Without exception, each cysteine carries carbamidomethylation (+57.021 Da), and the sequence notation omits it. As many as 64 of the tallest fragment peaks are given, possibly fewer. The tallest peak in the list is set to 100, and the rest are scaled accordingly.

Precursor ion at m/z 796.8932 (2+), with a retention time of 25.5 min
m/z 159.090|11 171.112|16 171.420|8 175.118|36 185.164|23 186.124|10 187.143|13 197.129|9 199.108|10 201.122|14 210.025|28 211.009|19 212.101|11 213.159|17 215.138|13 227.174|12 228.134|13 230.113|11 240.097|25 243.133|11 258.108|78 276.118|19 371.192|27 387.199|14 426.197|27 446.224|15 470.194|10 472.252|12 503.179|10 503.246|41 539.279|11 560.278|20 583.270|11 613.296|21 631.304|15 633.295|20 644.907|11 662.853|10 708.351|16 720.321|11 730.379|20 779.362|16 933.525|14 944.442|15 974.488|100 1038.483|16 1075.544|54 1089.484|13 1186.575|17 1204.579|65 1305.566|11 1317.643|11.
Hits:
1) SSTIETPFVQGPSDK [50%]
2) SSTLETPFVQGPSDK [50%]
The I/L forms fit the peaks equally well.
Measured neutral mass: 1591.772 Da
Matched peaks, taking the likeliest candidate: 974.488 [y9+]; 258.108 [b3-H2O+]; 1204.579 [y11+]; 1075.544 [y10+]; 503.246 [y5+]; 371.192 [b4-H2O+]; 613.296 [y6-H2O+]; 730.379 [y7+]; 276.118 [b3+]; 1186.575 [y11-H2O+]; 171.112 [internal-TP-CO]; 631.304 [y6+]; 446.224 [y4+]; 187.143 [internal-TI-CO]; 215.138 [internal-TI]; 228.134 [internal-VQ]; 472.252 [internal-PFVQ]; 243.133 [internal-IE]; 1317.643 [y12+]; 199.108 [internal-TP]; 197.129 [internal-TI-H2O]

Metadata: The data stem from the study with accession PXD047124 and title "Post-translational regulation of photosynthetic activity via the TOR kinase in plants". The sample was sourced from Nicotiana benthamiana. Experimental condition: material: leaf; treatment: biotin labelling; time: 2 h; extract: streptavidin enrichment of biotinylated proteins. The protease used was trypsin. Tandem mass spectra were obtained on Q Exactive by means of HCD fragmentation.